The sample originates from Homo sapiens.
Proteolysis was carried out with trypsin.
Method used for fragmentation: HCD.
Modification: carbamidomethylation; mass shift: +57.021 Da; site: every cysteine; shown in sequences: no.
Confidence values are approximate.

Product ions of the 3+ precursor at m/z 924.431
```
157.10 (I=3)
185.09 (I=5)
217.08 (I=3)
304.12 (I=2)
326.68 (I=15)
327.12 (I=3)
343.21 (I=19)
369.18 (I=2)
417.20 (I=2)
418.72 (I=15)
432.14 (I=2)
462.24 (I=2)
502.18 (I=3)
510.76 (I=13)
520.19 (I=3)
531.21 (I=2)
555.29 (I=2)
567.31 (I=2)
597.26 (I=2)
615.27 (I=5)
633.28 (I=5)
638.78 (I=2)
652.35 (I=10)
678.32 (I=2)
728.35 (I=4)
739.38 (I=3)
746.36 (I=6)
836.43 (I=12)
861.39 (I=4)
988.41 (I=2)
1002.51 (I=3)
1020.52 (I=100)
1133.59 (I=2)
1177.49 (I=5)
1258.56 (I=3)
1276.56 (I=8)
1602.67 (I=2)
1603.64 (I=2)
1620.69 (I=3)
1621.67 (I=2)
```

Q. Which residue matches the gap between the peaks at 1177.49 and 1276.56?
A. Taking the difference yields 99.07, in agreement with valine (V), residue mass 99.07.

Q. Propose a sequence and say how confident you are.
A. SESSELLDSNDVMGSSIPSPSPPDPAR (prob. 99%)

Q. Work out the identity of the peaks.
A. y3 = 343.21; y5 = 555.29; y6 = 652.35; y6^2 = 326.68; y7 = 739.38; y8 = 836.43; y8^2 = 418.72; y9^2 = 462.24; y10 = 1020.52; y10^2 = 510.76; y11^2 = 567.31; b2 = 217.08; b3 = 304.12; b5 = 520.19; b6 = 633.28; b7 = 746.36; b8 = 861.39; b11 = 1177.49; b12 = 1276.56; y10-18 = 1002.51; b5-18 = 502.18; b6-18 = 615.27; b7-18 = 728.35; b12-18 = 1258.56; b16-18 = 1620.69; b16-17 = 1621.67; int PS-28 = 157.10; int PS = 185.09; int PSPS = 369.18; int SSEL = 417.20; int DSND = 432.14

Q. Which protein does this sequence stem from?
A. NUAK family SNF1-like kinase 1 (NUAK1, O60285), residues 485 to 511.